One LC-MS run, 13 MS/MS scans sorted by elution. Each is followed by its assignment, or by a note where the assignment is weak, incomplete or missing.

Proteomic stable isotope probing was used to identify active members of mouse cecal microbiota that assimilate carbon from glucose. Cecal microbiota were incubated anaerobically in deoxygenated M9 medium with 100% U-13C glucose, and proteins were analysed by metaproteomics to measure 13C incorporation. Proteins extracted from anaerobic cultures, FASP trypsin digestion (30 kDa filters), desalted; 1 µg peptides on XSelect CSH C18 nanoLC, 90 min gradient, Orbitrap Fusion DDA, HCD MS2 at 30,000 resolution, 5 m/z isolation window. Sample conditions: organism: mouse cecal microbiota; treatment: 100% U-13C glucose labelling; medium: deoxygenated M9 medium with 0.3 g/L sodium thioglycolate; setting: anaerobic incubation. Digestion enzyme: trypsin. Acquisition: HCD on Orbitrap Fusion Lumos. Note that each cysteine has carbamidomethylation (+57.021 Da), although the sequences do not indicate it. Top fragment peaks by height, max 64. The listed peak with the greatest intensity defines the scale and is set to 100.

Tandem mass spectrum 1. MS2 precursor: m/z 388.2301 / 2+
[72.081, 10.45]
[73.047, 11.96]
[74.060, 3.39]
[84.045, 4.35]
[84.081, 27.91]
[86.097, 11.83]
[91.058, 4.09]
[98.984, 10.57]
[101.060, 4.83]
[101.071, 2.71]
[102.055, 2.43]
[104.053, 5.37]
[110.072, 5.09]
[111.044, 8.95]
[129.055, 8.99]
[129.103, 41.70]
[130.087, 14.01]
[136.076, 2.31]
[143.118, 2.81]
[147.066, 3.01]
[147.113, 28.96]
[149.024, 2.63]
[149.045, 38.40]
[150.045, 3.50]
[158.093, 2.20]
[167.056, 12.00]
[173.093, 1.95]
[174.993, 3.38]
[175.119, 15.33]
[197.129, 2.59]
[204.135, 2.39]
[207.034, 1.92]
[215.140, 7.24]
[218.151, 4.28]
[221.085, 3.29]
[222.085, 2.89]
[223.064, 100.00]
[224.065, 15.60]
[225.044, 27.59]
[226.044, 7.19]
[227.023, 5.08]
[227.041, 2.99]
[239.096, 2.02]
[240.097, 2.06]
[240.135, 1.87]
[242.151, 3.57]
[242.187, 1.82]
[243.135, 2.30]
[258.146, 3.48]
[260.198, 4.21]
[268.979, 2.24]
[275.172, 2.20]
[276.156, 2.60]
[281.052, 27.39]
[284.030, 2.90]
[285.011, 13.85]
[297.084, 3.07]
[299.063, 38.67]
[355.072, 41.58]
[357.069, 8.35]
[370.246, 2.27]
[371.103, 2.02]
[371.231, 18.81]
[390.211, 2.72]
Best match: none found
Neutral mass: 774.446 Da

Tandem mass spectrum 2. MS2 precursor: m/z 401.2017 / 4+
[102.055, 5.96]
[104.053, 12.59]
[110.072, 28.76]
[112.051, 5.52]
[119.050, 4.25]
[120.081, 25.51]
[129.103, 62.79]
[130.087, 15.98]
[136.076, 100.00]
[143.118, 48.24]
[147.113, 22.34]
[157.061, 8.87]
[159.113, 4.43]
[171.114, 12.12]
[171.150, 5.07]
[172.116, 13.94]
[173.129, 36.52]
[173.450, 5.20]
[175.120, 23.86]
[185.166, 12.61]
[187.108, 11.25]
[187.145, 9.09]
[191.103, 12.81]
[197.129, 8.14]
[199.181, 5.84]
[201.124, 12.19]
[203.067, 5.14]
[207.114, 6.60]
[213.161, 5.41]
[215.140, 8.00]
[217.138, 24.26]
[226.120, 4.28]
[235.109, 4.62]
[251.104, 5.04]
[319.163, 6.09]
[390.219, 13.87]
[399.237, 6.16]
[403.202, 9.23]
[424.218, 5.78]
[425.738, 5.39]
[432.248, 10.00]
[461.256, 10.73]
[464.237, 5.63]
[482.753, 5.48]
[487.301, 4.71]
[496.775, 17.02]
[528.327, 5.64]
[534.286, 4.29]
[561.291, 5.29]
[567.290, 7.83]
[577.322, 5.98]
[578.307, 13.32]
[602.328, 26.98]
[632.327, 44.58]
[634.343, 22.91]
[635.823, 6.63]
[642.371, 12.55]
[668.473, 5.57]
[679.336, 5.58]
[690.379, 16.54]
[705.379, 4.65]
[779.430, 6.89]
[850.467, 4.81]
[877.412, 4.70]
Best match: KM[Oxidation]GYNAARELYNR
Probability: 40%
Neutral mass: 1600.778 Da
Matched peaks: 175.120 -> y1 | 850.467 -> y6 | 425.738 -> y6++ | 461.256 -> y7++ | 496.775 -> y8++ | 102.055 -> immonium E | 104.053 -> immonium M | 136.076 -> immonium Y

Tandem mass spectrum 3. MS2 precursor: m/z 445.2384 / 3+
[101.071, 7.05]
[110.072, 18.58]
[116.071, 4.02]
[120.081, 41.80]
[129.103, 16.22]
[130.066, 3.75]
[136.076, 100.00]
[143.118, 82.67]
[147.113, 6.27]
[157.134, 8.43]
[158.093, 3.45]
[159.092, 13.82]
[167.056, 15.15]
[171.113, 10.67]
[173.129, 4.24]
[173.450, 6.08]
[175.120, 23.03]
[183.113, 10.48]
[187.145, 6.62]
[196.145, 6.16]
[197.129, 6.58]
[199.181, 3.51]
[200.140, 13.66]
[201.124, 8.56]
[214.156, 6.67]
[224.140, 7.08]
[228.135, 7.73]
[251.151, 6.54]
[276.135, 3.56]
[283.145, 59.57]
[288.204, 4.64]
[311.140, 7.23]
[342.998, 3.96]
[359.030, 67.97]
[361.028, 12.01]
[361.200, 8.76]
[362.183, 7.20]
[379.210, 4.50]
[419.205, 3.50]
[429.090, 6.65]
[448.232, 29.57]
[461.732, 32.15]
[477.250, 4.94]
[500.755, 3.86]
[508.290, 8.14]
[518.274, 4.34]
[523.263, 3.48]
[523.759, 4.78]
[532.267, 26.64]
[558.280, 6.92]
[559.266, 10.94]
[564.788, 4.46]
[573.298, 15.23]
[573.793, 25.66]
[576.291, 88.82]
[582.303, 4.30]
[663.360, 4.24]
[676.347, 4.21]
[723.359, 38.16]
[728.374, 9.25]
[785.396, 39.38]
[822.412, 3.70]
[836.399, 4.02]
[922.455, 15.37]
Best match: no peptide assigned
Neutral mass: 1332.693 Da

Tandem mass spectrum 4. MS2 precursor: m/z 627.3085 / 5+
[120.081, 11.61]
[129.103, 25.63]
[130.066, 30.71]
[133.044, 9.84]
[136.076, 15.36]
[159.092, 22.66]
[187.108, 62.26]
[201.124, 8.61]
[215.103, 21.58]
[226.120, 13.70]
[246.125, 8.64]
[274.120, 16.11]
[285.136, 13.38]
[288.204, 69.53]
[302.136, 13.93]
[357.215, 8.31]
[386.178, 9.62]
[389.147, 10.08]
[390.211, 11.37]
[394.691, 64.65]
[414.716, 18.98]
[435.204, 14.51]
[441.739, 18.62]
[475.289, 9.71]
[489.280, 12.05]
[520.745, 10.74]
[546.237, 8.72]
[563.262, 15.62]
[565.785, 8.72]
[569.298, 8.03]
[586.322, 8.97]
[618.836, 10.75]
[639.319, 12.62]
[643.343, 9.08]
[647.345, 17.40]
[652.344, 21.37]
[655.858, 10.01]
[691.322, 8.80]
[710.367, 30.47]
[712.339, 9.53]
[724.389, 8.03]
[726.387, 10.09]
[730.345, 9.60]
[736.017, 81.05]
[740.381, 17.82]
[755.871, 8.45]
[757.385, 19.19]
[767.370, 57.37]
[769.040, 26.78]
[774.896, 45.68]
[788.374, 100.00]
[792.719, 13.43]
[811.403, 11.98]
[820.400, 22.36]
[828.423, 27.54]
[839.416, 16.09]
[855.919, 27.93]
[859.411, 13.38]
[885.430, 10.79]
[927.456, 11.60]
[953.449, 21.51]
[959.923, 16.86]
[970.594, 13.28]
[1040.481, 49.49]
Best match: none found
Neutral mass: 3131.506 Da
Some peaks fit a peptide that may have been co-isolated: DVSWDYVNTR, 2+, precursor 627.79. Ions: 215.103 -> b2 | 302.136 -> b3 | 390.211 -> y3 | 489.280 -> y4 | 652.344 -> y5 | 767.370 -> y6 | 953.449 -> y7 | 1040.481 -> y8

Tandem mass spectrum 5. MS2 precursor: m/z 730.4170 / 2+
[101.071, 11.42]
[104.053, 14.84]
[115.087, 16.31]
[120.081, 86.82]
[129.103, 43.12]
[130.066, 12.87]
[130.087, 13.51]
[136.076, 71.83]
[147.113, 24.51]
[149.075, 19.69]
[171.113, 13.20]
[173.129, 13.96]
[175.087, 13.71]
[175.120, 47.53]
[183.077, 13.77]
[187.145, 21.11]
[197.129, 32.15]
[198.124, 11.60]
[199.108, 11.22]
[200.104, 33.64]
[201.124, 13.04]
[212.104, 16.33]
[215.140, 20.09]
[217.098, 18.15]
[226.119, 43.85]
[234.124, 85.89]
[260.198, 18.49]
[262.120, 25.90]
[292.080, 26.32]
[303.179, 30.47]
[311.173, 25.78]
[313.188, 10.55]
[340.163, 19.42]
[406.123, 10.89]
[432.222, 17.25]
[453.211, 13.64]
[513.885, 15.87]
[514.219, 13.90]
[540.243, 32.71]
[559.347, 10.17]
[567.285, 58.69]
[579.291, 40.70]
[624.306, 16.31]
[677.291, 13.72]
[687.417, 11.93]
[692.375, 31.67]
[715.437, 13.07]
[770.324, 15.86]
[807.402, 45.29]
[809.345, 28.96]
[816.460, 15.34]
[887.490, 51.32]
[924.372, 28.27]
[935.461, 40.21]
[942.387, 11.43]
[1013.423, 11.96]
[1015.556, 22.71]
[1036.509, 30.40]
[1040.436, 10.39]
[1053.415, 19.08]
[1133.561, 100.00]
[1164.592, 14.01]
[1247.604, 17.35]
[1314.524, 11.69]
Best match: none found
Neutral mass: 1458.819 Da

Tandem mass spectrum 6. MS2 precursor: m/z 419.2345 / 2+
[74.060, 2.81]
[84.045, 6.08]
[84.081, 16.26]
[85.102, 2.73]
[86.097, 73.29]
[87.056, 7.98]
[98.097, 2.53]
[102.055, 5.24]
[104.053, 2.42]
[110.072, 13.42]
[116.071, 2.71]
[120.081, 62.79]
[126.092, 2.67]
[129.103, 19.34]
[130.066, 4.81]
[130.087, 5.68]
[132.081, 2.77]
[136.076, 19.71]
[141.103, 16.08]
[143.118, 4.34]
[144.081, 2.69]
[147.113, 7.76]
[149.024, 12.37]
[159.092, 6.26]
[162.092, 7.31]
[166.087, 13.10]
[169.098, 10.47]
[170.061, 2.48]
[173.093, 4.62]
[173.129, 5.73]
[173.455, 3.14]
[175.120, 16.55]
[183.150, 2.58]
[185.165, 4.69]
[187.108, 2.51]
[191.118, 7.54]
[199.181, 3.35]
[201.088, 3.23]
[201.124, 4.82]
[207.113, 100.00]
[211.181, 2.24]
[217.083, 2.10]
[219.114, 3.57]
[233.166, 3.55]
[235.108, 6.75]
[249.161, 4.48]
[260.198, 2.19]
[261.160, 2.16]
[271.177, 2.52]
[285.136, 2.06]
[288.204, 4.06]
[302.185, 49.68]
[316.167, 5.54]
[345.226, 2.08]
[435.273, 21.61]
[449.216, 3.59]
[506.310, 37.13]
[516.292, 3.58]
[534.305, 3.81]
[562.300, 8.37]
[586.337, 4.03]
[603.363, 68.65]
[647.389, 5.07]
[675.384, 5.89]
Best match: SFPAFLR
Probability: 80%
Neutral mass: 836.454 Da
Matched peaks: 175.120 -> y1 | 288.204 -> y2 | 435.273 -> y3 | 506.310 -> y4 | 603.363 -> y5 | 302.185 -> y5++ | 235.108 -> b2 | 271.177 -> y2-NH3 | 586.337 -> y5-NH3 | 207.113 -> a2 | 141.103 -> int PA-CO | 169.098 -> int PA | 191.118 -> int AF-CO | 219.114 -> int AF | 233.166 -> int FL-CO | 261.160 -> int FL | 316.167 -> int FPA | 86.097 -> immonium L/I | 120.081 -> immonium F

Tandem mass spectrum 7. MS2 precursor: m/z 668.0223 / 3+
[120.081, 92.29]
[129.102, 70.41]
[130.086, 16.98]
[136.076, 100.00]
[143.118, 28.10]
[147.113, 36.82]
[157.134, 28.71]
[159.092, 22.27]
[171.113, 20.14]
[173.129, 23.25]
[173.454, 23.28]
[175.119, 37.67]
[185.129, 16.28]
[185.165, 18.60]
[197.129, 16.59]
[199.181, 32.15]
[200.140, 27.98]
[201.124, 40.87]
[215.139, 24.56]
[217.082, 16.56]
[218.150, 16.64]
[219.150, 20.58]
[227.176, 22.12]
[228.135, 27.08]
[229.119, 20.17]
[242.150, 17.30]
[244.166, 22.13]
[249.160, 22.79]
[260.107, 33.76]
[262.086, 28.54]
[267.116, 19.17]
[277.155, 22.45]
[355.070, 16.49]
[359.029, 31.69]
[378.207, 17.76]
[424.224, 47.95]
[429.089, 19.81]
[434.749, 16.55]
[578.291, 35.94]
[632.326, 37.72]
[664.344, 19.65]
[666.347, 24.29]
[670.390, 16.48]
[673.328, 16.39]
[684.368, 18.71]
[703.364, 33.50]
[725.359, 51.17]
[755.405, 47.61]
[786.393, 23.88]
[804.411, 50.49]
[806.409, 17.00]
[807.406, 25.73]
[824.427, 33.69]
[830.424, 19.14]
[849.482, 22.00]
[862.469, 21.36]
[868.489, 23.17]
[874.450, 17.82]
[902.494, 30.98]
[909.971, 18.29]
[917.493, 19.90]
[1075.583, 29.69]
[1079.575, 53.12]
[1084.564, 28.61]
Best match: no confident match
Neutral mass: 2001.045 Da
Some peaks fit a peptide that may have been co-isolated: TRETPVAISELTAGDIEAK, 3+, precursor 667.69. Ions: 147.113 -> y1 | 218.150 -> y2 | 632.326 -> y6 | 684.368 -> b6 | 703.364 -> y7 | 755.405 -> b7 | 804.411 -> y8 | 868.489 -> b8 | 917.493 -> y9 | 1084.564 -> b10

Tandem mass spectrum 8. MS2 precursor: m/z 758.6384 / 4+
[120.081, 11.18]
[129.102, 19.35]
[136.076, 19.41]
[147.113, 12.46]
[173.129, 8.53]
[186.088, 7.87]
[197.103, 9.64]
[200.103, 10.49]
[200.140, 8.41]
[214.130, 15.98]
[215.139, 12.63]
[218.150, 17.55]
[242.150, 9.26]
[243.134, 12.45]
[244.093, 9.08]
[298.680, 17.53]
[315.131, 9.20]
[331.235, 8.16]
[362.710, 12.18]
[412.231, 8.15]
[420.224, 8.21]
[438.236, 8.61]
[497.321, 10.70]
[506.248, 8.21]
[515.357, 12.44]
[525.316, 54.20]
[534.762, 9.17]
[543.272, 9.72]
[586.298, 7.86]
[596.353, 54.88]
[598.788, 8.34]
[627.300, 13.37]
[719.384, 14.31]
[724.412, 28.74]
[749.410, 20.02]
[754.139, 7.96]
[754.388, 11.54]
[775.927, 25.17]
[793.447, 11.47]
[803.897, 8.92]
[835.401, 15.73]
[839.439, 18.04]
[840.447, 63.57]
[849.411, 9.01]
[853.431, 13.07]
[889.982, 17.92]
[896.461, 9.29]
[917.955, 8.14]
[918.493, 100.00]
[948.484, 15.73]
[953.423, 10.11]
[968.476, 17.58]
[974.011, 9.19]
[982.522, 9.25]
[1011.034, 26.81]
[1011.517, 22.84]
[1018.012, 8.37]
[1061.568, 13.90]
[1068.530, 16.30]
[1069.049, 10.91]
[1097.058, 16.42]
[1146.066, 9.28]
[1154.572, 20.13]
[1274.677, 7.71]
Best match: KYDVVAYGDFRPLLEEHDSIFAYKR
Probability: 65%
Neutral mass: 3030.524 Da
Matched peaks: 754.388 -> y12++ | 1011.034 -> y16++ | 1068.530 -> y17++ | 1097.058 -> y18++ | 968.476 -> y24+++ | 839.439 -> b7 | 420.224 -> b7++ | 896.461 -> b8 | 506.248 -> b9++ | 948.484 -> b16++ | 982.522 -> y8-NH3 | 754.139 -> precursor-H2O++++ | 120.081 -> immonium F | 136.076 -> immonium Y

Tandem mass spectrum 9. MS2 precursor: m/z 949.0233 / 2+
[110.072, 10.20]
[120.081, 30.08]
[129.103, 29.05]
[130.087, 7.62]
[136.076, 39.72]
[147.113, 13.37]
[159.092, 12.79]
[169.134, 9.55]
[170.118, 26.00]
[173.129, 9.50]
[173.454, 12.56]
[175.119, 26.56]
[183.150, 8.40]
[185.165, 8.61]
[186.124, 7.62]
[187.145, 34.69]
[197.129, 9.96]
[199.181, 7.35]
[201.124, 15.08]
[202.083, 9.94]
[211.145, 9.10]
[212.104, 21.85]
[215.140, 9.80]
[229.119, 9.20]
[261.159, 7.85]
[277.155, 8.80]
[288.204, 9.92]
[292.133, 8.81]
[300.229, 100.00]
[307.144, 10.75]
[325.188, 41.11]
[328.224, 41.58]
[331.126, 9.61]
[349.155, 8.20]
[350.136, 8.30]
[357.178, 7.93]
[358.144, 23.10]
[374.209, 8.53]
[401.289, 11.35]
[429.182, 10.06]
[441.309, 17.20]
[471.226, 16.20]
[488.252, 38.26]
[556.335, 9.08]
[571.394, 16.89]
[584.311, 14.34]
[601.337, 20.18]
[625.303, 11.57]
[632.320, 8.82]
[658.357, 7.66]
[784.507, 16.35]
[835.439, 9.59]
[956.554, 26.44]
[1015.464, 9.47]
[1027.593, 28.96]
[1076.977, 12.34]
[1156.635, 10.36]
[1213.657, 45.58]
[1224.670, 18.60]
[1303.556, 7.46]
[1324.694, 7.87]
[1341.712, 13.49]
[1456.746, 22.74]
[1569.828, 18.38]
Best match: no reliable match
Neutral mass: 1896.032 Da

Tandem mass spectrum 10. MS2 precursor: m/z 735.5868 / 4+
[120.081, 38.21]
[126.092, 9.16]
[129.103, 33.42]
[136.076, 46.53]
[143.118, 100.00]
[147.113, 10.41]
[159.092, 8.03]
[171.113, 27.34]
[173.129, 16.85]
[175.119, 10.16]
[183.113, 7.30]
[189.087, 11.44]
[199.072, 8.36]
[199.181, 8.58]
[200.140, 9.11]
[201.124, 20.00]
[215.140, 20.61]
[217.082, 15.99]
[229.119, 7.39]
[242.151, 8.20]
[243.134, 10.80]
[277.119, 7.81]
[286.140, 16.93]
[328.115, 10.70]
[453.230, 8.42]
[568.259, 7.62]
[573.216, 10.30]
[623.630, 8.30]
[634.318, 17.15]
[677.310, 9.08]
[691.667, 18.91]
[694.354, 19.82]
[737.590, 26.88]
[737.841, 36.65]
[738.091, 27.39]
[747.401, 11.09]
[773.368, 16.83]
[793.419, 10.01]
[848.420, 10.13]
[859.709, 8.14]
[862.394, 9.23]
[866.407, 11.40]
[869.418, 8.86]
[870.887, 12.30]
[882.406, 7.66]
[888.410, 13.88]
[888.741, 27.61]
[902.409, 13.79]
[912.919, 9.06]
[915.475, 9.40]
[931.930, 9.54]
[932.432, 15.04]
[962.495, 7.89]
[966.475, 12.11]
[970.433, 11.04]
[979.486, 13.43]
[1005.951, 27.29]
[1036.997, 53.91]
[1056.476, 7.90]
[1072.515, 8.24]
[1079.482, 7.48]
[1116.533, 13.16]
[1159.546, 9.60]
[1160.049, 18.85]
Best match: unidentified
Neutral mass: 2938.318 Da

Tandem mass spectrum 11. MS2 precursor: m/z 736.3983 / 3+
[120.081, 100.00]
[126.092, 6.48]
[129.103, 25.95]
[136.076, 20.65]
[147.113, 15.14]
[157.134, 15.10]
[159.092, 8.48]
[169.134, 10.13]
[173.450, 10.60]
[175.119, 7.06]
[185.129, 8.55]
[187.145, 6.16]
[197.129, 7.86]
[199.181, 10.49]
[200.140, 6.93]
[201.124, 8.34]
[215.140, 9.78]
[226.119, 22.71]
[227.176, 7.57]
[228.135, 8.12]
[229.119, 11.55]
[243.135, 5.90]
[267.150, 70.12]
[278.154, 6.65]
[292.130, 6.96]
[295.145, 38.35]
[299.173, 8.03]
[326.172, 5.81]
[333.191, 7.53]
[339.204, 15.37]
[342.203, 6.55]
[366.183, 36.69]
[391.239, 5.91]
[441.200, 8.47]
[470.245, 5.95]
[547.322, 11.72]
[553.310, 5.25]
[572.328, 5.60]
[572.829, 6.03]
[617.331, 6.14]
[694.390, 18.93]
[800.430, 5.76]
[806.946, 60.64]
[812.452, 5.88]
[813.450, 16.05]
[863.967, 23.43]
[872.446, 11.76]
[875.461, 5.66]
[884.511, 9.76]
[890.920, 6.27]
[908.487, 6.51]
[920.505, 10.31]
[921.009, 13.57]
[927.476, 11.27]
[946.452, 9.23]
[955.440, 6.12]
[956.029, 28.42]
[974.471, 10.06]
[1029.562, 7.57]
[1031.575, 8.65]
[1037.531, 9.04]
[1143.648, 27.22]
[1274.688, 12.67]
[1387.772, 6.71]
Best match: no reliable match
Neutral mass: 2206.173 Da

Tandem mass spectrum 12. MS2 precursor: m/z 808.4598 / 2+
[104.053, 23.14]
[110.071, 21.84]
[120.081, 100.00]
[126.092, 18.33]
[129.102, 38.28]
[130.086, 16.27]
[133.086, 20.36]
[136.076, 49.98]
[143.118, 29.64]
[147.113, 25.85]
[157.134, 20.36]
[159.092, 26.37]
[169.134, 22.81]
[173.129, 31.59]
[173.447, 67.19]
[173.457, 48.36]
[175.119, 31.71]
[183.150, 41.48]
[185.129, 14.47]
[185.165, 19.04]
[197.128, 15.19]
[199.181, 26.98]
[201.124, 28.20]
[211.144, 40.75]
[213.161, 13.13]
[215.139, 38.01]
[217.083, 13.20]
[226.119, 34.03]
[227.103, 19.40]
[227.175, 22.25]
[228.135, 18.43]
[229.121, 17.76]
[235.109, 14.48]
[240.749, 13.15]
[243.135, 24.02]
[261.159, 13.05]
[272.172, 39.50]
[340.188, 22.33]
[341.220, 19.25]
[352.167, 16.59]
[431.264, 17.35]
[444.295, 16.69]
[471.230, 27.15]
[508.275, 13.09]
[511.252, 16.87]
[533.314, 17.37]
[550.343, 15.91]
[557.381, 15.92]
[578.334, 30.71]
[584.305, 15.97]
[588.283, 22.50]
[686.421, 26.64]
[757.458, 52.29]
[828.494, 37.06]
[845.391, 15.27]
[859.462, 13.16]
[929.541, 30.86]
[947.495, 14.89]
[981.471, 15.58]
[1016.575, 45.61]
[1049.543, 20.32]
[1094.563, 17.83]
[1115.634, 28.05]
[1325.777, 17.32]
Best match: unassigned
Neutral mass: 1614.905 Da

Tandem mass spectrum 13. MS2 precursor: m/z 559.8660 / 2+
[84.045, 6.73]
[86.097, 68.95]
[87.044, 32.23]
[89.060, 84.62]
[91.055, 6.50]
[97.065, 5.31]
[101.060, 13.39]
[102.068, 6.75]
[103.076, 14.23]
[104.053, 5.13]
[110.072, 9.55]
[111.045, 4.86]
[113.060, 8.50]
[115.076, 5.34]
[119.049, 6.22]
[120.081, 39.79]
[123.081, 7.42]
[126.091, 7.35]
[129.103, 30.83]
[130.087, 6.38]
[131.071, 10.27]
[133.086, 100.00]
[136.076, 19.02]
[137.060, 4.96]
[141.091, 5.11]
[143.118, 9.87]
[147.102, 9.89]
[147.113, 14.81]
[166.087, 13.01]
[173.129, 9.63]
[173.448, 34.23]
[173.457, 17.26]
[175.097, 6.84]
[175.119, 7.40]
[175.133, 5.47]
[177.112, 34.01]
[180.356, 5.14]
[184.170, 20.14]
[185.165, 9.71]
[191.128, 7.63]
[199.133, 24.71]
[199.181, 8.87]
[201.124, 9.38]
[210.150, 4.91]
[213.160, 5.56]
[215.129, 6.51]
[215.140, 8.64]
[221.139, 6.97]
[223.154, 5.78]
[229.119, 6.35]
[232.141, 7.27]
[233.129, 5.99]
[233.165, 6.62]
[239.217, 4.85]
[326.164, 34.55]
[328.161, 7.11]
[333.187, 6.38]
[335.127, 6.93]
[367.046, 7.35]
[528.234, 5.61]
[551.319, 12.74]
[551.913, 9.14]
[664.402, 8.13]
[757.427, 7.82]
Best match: unidentified
Neutral mass: 1117.717 Da